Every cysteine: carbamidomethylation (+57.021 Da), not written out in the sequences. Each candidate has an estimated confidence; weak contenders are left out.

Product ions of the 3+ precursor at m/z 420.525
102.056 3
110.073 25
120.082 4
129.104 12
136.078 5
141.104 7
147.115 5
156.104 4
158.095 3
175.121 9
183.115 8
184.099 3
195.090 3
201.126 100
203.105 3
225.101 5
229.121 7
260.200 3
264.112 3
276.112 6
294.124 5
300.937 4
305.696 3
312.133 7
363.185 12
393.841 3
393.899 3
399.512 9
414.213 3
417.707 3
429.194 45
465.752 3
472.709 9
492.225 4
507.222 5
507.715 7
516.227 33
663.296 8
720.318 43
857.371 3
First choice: DLSSHGGNEGMR
Posterior probability: 0.99
Matched intensity: 78% | Cleavages seen: 8 of 11 | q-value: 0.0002 | Species: Carnobacterium maltaromaticum | Observed mass: 1258.553 Da | Order taken from the database: D1-L2, G7-N8, G10-M11
Matched peaks: a2 (201.126), y8^2 (429.194), y7 (720.318), y10^2 (516.227), imm. H (110.073), y3 (363.185), y1 (175.121), y9^2 (472.709), y6 (663.296), y10-17^2 (507.715), int. SSH (312.133), b2 (229.121), y10-18^2 (507.222), int. SSH-18 (294.124), int. SH (225.101), y4 (492.225), int. HG (195.090), y8 (857.371), imm. E (102.056), y1-17 (158.095)

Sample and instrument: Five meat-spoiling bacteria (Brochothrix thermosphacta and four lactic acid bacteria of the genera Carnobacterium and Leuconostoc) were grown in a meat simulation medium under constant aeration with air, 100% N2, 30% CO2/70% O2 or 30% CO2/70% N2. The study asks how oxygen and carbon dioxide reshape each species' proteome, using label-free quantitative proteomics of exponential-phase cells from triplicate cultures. The sample: material: bacterial cells; medium: meat simulation medium; time: exponential growth phase. For digestion, trypsin was used. Instrument: Q Exactive HF-X; fragmentation: HCD.